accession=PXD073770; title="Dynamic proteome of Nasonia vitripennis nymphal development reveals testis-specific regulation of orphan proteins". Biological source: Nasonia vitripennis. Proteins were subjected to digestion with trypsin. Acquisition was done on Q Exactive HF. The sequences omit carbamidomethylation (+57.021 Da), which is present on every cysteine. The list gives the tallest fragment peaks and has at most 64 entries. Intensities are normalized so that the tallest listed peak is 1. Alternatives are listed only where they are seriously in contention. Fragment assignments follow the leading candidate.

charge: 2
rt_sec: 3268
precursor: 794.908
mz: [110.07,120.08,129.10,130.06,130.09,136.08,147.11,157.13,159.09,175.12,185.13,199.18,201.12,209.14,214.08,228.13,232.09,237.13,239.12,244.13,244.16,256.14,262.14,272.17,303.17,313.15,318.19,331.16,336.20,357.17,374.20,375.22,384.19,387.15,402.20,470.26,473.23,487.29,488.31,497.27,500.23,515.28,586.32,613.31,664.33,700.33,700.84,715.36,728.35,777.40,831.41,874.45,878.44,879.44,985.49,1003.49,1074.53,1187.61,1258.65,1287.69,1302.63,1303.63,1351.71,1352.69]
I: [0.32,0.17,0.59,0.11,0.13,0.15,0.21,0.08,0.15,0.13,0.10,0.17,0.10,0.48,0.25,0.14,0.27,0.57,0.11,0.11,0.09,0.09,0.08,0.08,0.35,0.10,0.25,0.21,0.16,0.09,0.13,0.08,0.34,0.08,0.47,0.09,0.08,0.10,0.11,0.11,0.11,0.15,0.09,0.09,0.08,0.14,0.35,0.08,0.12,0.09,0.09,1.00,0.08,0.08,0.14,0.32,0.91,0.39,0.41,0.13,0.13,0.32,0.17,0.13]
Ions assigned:
| m/z | ion |
|---|---|
| 147.11 | y1 +K |
| 262.14 | y2 +D |
| 375.22 | y3 +I |
| 488.31 | y4 +I |
| 777.40 | y7 +SSD |
| 874.45 | y8 +P |
| 1003.49 | y9 +E |
| 1074.53 | y10 +A |
| 1187.61 | y11 +I |
| 1258.65 | y12 +A |
| 232.09 | b3 +SSG |
| 331.16 | b4 +V |
| 402.20 | b5 +A |
| 515.28 | b6 +I |
| 586.32 | b7 +A |
| 715.36 | b8 +E |
| 129.10 | y1-18 |
| 130.09 | y1-17 |
| 244.13 | y2-18 |
| 985.49 | y9-18 |
| 214.08 | b3-18 |
| 313.15 | b4-18 |
| 384.19 | b5-18 |
| 497.27 | b6-18 |
| 303.17 | a4 |
| 374.20 | a5 |
| 157.13 | internal AI-28 |
| 185.13 | internal AI |
| 228.13 | internal GVA |
| 387.15 | internal PSSD |
| 500.23 | internal PSSDI |
| 613.31 | internal PSSDII |
Sequences that fit:
  SSGVAIAEPSSDIIDK | 0.99
Calculated mass: 1587.7992 Da | Explained intensity: 59% | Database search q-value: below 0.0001 | Measured neutral mass: 1587.801 Da | Order not shown by the fragments: S1-G3, S10-D12